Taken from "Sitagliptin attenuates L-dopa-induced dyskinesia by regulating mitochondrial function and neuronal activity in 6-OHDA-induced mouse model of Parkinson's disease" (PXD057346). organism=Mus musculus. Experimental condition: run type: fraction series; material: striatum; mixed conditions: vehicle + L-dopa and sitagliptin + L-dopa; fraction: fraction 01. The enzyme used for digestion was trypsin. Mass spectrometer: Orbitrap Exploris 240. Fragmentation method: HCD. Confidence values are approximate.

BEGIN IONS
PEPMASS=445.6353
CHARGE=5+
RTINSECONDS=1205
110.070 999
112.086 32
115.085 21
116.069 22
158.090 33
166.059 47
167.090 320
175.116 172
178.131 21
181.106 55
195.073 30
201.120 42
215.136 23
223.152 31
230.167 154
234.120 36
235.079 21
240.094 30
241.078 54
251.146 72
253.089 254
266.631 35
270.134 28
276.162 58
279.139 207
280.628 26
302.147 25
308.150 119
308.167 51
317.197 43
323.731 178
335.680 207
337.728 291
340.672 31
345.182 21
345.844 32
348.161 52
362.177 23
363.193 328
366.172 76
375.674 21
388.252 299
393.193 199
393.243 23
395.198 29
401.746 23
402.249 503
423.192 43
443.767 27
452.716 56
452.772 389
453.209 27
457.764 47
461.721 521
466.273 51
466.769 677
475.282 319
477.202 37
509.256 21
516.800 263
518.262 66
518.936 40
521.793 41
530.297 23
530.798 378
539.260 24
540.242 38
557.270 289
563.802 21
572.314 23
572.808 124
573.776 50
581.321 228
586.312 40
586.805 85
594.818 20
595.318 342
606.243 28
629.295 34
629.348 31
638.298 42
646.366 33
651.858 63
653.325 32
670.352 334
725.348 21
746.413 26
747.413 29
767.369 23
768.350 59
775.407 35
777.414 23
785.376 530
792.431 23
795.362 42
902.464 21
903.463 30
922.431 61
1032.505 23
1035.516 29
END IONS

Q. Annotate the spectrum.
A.
mz,ion
110.070,imm. H
112.086,imm. R-NH3
158.090,y1-NH3
175.116,y1
223.152,int. LH-CO
230.167,tag ion
251.146,int. LH
253.089,int. HD
270.134,y4-H2O++
276.162,y2
279.139,y4++
308.150,y7+++
308.167,int. IH(+57.02)
317.197,b1
335.680,y5++
337.728,b2++
345.182,y3-H2O
345.844,y8+++
363.193,y3
366.172,int. LHD
393.193,y6++
393.243,b3-H2O++
395.198,int. IH(+57.02)S
402.249,b3++
423.192,int. DIH(+57.02)
452.716,y7-H2O++
453.209,y7-NH3++
457.764,b4-H2O++
461.721,y7++
466.769,b4++
509.256,y8-H2O++
518.262,y8++
518.936,b9+++
521.793,b5-H2O++
530.798,b5++
539.260,y4-H2O
540.242,y4-NH3
557.270,y4
573.776,y9-H2O++
586.312,b6-H2O++
586.805,b6-NH3++
595.318,b6++
638.298,y10-NH3++
651.858,b7++
653.325,y5-NH3
670.352,y5
767.369,y6-H2O
768.350,y6-NH3
785.376,y6
922.431,y7
1035.516,y8

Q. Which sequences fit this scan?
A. (+229.16)-SK(+229.16)EEQELHDIH(+57.02)STR, probability 0.90